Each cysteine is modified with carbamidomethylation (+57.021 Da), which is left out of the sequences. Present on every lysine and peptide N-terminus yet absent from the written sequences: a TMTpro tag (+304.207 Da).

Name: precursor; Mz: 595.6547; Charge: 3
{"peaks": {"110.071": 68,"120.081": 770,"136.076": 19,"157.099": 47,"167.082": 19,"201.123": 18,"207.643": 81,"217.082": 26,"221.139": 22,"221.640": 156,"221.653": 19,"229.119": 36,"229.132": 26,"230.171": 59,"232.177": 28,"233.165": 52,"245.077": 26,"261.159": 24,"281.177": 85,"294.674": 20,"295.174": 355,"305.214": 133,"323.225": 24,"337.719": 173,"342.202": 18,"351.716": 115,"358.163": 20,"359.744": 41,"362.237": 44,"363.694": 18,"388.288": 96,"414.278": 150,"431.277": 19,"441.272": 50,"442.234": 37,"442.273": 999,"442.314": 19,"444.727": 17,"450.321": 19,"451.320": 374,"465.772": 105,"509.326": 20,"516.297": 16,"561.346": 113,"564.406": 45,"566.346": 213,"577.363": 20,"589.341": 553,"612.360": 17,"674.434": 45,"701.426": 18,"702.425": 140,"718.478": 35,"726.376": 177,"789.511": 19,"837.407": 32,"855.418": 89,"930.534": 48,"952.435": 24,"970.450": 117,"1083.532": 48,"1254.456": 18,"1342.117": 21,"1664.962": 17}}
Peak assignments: y1 +K = 451.320, y2 +D = 566.346, y3 +C = 726.376, y3++ = 363.694, y4 +E = 855.418, y5 +D = 970.450, y6 +L = 1083.532, b1 +H = 442.273, b1++ = 221.640, b2 +F = 589.341, b2++ = 295.174, b3 +I = 702.425, b3++ = 351.716, b5 +LD = 930.534, b5++ = 465.772, y4-H2O = 837.407, y5-H2O = 952.435, a1 = 414.278, a2 = 561.346, a3 = 674.434, internal LD-CO = 201.123, internal DE-CO = 217.082, internal LD = 229.119, internal FI-CO = 233.165, internal DE = 245.077, internal FI = 261.159, internal ILD = 342.202, internal LDE = 358.163, H immonium = 110.071, F immonium = 120.081, intact tag = 305.214
ID: HFILDECDK (very strong, 99%)
Mods: only the fixed ones | Chemical formula: C67[13C]14H127N15[15N]4O23S | Matched intensity: 81% | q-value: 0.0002 | Protein: Spliceosome RNA helicase DDX39B (DDX39B, Q13838) | Location: 192-200 | Organism: Homo sapiens | Precursor neutral mass: 1783.942 Da

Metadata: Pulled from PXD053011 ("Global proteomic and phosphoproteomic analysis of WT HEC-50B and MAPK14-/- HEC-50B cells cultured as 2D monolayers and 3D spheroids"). The sample material stems from Homo sapiens. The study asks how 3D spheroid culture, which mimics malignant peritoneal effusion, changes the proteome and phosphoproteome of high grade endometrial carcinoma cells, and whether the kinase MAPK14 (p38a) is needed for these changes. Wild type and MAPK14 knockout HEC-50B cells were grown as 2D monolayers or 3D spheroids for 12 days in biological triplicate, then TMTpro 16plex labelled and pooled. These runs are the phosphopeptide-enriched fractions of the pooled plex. For digestion, trypsin was used. Acquisition details: instrument Orbitrap Exploris 480, fragmentation HCD.